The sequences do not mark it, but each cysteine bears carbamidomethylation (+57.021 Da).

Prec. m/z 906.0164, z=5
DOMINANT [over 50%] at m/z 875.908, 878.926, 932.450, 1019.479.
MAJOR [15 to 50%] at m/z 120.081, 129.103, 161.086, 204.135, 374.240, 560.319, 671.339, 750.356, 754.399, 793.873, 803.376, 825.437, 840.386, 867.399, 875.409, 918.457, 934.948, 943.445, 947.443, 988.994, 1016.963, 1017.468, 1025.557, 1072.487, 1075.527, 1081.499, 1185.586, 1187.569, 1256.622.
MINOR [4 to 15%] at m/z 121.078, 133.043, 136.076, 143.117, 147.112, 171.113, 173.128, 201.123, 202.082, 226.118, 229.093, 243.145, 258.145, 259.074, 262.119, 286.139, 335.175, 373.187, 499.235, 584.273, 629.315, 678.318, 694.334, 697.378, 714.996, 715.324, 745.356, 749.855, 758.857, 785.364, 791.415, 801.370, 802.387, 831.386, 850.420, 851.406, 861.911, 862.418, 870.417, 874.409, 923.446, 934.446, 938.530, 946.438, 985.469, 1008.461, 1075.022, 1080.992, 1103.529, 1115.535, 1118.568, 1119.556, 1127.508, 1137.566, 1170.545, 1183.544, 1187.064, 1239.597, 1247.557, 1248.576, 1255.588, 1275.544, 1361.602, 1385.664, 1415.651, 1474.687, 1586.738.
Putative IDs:
  FNKPDAEVVDHYTYAILGDGCQM[+15.9949]EGISNEACSLAGHWGLGK (confidence 99%)
Molecular formula: C196H293N53O65S3
Calculated mass: 4525.0413 Da
Precursor error: +0.9 ppm
From protein: Transketolase-1, chloroplastic (TKL-1, Q8RWV0)
Protein's organism: Arabidopsis thaliana
Observed mass: 4525.046 Da
Order not fixed by the main ion series: F1-N2, K3-D10, H11-Y12, G18-D19, G38-L39
Peak annotations: 120.081 (immonium F) | 129.103 (y1-H2O) | 133.043 (immonium C(cam)) | 136.076 (immonium Y) | 143.117 (internal LG-CO) | 147.112 (y1) | 171.113 (internal LG) | 173.128 (internal IS-CO) | 201.123 (internal IS) | 202.082 (internal SN) | 204.135 (y2) | 243.145 (internal NK) | 258.145 (internal GIS) | 262.119 (b2) | 286.139 (internal LGD) | 373.187 (b3-NH3) | 374.240 (y4) | 560.319 (y5) | 584.273 (b15+++) | 678.318 (y19+++) | 697.378 (y6) | 749.855 (b13-H2O++) | 750.356 (y14++) | 754.399 (y7) | 758.857 (b13++) | 793.873 (y15++) | 825.437 (y8) | 831.386 (b14-H2O++) | 840.386 (b14++) | 850.420 (y16++) | 867.399 (b15-NH3++) | 870.417 (y17-NH3++) | 875.908 (b15++) | 878.926 (y17++) | 923.446 (b16-H2O++) | 932.450 (b16++) | 934.446 (y18-H2O++) | 934.948 (y18-H2O++ isotope) | 938.530 (y9) | 943.445 (y18++) | 988.994 (b17++) | 1016.963 (y19++) | 1017.468 (y19++ isotope) | 1025.557 (y10) | 1072.487 (y20-NH3++) | 1075.022 (b19++) | 1075.527 (b19++ isotope) | 1080.992 (y20++) | 1081.499 (y20++ isotope) | 1103.529 (b20++) | 1115.535 (b10) | 1183.544 (b21++) | 1185.586 (y11) | 1239.597 (y12-NH3) | 1256.622 (y12) | 1275.544 (y24++) | 1385.664 (y13) | 1415.651 (b12) | 1586.738 (y15)

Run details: The sample under study is from Arabidopsis thaliana. Sample details: material: aerial parts; treatment: wind 4 m/s for 5 min; genotype: MKK1-TurboID transgenic. Acquisition was done on Orbitrap Fusion Lumos.